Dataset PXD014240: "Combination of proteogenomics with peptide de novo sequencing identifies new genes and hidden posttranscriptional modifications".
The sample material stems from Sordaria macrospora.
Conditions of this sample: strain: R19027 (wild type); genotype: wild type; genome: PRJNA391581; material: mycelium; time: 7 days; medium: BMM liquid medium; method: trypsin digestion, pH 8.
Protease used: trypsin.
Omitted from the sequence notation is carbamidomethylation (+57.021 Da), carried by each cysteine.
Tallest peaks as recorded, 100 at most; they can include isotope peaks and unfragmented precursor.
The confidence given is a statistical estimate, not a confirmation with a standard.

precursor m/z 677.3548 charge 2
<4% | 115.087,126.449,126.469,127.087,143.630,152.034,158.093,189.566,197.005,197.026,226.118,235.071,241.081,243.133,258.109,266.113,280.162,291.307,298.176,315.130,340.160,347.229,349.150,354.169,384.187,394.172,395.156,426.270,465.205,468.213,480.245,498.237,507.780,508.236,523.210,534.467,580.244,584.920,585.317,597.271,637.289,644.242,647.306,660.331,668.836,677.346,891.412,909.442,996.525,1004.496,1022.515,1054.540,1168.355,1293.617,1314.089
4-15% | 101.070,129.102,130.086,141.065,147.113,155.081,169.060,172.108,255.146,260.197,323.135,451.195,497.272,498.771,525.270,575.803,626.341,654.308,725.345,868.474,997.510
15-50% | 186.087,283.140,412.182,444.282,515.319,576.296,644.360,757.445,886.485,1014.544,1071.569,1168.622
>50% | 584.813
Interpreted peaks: 147.113: y1, 260.197: y2, 347.229: y3, 444.282: y4, 515.319: y5, 644.360: y6, 757.445: y7, 886.485: y8, 1014.544: y9, 507.780: y9^2, 1071.569: y10, 1168.622: y11, 584.813: y11^2, 186.087: b2, 283.140: b3, 340.160: b4, 129.102: y1-H2O, 130.086: y1-NH3, 426.270: y4-H2O, 868.474: y8-H2O, 498.771: y9-H2O^2, 1054.540: y10-NH3, 575.803: y11-H2O^2, 576.296: y11-NH3^2, 169.060: b2-NH3, 266.113: b3-NH3, 323.135: b4-NH3, 451.195: b5-NH3, 158.093: a2, 255.146: a3, 668.836: parent-NH3^2, 127.087: int(PG-CO), 155.081: int(PG), 243.133: int(EI), 258.109: int(QE), 298.176: int(PSI), 315.130: int(GQE), 412.182: int(PGQE), 525.270: int(PGQEI), 654.308: int(PGQEIE), 101.070: imm. Q, 585.317: y11^2 13C
Best hit: ANPGQEIEAPSIK
Probability correct: 99%
Mods: none | Molecular formula: C58H96N16O21 | Precursor mass error: +1.1 ppm | Cleavages seen: 11 of 12 | Neutral mass: 1352.695 Da